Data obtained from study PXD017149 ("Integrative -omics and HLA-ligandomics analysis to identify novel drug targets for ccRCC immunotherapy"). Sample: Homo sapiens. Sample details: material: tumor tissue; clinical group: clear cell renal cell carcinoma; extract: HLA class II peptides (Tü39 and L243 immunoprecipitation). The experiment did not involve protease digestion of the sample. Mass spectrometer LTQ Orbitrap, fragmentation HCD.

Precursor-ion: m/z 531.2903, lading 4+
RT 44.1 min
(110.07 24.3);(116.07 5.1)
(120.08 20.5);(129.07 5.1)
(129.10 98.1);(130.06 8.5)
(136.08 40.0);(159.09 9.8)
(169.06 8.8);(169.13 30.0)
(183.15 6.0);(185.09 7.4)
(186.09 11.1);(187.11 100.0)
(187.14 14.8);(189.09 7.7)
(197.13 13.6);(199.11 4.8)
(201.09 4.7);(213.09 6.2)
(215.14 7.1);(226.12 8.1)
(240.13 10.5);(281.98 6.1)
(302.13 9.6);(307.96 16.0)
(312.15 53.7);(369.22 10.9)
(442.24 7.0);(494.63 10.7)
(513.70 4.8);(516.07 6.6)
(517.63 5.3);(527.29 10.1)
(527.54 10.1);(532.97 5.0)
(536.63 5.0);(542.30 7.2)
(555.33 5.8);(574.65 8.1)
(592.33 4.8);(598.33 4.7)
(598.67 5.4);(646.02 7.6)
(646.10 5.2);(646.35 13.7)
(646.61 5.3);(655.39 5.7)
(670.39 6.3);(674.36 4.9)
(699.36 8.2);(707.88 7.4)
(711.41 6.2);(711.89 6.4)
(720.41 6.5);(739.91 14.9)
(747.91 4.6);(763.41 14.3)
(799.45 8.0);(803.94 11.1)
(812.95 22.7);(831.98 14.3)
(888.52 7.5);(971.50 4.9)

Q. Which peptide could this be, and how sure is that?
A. GQKQIWRIEGSNKVPVDPA [almost certain]

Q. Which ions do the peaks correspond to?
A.
ion	m/z
y2	187.11
internal PVD	312.15
b14++	812.95
b13++	763.41
y17+++	646.35
b14-H2O++	803.94
b2	186.09
imm W	159.09
y3	302.13
b2-NH3	169.06
b12++	699.36
b15+++	574.65
b17+++	646.02
b14+++	542.30
b4	442.24
b5	555.33